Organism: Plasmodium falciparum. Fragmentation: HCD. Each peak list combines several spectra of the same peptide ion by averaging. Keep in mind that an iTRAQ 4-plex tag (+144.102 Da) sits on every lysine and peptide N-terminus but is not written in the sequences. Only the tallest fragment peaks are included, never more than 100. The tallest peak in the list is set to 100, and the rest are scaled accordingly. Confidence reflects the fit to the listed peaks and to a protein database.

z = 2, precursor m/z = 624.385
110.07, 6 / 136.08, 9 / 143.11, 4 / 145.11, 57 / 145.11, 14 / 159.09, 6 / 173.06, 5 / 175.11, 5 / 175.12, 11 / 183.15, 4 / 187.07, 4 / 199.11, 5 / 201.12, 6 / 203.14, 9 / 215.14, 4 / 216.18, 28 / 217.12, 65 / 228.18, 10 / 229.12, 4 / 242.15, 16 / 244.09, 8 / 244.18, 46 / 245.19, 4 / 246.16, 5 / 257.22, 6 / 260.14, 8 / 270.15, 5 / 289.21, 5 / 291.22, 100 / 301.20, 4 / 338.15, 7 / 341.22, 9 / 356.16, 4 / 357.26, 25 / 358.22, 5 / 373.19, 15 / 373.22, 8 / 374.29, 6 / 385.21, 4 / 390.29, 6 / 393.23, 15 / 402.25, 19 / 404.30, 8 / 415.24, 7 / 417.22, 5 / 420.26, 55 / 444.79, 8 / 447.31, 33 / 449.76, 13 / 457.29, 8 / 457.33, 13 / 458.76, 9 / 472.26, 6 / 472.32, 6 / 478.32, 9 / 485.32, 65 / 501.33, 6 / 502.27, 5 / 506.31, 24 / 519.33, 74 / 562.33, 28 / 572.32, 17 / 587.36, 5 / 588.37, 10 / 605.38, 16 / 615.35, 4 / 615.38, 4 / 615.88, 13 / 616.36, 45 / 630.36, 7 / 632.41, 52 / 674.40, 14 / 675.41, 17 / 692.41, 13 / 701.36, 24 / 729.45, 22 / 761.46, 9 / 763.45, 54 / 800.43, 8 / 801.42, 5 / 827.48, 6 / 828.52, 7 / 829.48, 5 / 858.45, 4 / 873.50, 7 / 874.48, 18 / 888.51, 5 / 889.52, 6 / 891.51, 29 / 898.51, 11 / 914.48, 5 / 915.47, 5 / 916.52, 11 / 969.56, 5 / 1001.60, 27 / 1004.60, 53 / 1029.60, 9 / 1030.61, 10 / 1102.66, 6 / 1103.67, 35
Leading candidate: VLQMIVEK
Certainty: almost certain
Explained intensity: 54%
Order taken from the database: none
Ions assigned: intact tag (145.11), int VE-CO (201.12), a1 (216.18), int VE (229.12), int LQ (242.15), b1 (244.18), b1 13C (245.19), y1 (291.22), b2 (357.26), int LQM (373.19), y5-H2O 2+ (373.22), y2-H2O (402.25), y2 (420.26), a3 (457.33), int QMIV (472.26), b3 (485.32), y3 (519.33), a4 (588.37), prec-H2O 2+ (615.38), prec-NH3 2+ (615.88), b4 (616.36), y4 (632.41), b5 (729.45), y5 (763.45), b6 (828.52), y6-H2O (873.50), y6-NH3 (874.48), y6 (891.51), y7 (1004.60)